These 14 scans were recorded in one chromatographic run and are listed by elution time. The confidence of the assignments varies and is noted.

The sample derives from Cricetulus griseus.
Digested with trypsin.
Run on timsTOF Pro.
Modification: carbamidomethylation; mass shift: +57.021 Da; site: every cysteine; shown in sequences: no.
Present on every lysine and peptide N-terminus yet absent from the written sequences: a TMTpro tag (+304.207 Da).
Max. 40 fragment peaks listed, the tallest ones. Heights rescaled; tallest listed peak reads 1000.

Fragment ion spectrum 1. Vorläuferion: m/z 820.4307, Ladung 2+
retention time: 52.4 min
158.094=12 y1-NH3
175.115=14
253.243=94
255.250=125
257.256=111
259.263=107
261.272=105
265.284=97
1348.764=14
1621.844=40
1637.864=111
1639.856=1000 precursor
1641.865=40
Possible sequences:
1. SASATTPLSGNSSR - 0.60

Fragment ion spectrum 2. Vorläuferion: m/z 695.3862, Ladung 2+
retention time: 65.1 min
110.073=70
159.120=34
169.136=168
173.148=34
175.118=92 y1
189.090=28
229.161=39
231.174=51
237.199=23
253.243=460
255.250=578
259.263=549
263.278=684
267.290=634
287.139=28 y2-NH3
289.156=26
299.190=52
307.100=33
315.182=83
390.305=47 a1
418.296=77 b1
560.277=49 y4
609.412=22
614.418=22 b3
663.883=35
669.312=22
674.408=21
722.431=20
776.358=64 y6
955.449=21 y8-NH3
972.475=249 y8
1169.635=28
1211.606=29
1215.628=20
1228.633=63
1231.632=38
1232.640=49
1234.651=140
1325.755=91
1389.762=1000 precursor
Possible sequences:
1. LPVSEQQER - 0.55

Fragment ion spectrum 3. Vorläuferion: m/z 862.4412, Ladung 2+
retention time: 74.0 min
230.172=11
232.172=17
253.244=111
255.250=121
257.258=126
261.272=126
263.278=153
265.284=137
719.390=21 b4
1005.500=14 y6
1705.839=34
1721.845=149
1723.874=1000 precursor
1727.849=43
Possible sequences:
1. GLEDGSCSYK - 0.60

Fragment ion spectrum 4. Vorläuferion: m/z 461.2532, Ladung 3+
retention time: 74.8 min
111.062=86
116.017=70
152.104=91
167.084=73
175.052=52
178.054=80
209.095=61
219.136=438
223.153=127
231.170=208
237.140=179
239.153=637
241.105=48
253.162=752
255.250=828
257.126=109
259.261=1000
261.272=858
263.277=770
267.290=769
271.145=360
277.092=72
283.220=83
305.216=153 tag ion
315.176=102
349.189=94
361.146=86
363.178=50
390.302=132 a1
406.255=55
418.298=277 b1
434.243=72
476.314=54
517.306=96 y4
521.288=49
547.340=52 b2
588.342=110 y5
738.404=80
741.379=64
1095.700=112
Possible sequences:
1. LECSALTQR - 0.60

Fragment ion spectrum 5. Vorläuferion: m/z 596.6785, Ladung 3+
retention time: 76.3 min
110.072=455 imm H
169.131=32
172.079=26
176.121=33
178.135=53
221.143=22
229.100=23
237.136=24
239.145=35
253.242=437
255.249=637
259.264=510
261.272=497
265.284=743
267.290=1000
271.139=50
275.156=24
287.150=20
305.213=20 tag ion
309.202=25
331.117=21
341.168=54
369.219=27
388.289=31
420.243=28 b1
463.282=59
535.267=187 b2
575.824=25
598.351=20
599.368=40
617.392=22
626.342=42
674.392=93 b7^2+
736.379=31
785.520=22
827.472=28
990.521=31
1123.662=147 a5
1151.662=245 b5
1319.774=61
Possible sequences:
1. DDPSKPVHLTA - 0.40

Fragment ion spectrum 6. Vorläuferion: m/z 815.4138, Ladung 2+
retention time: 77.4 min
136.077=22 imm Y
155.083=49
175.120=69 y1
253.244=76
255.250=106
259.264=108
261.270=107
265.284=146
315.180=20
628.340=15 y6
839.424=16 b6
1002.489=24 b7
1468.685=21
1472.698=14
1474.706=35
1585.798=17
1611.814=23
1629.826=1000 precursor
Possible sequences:
1. SGGTTMYPGIADR - 0.90

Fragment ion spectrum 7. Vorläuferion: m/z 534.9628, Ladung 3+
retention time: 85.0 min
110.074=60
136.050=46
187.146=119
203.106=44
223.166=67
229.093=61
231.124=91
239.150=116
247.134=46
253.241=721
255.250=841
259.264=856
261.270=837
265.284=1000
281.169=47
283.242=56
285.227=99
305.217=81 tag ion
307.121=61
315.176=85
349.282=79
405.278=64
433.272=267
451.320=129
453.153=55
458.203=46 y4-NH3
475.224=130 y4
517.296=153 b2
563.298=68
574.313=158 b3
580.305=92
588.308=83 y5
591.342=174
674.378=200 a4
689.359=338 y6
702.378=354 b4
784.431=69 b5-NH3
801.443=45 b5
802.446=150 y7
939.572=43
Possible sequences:
1. PDGQVITIGNER - 0.99

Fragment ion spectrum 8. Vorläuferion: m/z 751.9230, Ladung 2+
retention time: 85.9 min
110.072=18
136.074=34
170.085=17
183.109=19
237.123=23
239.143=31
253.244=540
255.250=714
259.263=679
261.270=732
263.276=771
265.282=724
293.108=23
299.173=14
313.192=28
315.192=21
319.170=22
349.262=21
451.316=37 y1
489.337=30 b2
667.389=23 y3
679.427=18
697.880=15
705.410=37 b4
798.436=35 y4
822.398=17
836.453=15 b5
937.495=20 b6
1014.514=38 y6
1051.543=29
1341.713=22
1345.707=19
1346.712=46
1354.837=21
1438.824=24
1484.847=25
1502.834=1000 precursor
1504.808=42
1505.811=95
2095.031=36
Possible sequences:
1. AISEMTDK - 0.70

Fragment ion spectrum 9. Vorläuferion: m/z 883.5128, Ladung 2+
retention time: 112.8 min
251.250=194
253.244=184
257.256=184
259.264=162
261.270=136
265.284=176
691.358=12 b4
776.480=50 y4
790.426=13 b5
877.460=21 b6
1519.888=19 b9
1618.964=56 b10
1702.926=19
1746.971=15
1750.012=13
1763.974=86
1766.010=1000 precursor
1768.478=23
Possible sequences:
1. GDVDVSLPKVE - 0.90

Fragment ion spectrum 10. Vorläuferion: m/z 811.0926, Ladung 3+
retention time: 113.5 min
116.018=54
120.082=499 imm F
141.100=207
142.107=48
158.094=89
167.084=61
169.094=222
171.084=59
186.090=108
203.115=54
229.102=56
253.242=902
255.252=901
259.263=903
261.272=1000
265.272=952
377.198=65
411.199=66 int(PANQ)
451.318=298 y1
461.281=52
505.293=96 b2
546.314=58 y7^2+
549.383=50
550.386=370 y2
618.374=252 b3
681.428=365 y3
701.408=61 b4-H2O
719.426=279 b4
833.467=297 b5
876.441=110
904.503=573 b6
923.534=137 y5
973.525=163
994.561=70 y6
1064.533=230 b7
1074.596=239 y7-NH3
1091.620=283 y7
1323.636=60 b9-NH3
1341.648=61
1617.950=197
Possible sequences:
1. AEITNACFEPANQMVK - 0.99

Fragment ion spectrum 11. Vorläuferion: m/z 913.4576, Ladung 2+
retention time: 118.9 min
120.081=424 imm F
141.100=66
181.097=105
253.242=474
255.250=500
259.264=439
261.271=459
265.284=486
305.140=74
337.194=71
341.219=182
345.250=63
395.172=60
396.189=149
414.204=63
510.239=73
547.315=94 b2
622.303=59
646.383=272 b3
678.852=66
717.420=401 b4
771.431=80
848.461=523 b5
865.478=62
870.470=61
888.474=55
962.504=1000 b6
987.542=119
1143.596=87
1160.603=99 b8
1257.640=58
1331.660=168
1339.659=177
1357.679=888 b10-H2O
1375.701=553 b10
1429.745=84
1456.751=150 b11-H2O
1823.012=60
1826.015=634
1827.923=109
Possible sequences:
1. NQVAMNPTNTVFDA - 0.99

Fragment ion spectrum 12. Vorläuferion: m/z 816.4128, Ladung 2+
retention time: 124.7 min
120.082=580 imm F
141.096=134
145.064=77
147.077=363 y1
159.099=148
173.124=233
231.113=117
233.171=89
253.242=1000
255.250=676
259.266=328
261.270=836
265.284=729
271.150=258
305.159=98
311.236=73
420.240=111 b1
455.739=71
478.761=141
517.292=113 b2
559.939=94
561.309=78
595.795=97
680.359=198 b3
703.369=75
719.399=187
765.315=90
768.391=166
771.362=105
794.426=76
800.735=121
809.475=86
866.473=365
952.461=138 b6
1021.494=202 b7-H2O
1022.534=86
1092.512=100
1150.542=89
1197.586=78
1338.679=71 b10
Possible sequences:
1. DPYSGQSVSLFQ - 0.99

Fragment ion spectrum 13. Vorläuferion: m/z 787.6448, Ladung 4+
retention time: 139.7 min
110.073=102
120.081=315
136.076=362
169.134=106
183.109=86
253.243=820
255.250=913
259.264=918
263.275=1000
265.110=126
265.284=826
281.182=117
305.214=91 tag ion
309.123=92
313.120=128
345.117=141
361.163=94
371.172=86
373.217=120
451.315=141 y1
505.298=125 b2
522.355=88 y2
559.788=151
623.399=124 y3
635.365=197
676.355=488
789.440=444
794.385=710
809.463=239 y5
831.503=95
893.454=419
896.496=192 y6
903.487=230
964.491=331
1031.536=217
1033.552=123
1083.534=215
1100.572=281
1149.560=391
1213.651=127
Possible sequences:
1. AETSDVAN[Deamidated]AVLDGADCIMLSGETAK - 0.75
2. AETSDVANAVLDGADCIMLSGETAK picked at isotope +1 - 0.05

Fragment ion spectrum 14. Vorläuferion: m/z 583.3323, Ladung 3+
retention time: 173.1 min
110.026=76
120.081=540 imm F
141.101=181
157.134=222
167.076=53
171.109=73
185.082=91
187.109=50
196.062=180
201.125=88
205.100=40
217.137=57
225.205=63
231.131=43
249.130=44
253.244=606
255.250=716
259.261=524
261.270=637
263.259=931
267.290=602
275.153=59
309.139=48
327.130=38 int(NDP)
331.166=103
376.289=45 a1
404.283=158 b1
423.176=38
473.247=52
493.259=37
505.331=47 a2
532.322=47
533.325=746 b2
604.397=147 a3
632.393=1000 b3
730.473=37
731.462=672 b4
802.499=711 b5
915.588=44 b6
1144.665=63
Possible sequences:
1. VEVVAINDPFIDL - 0.99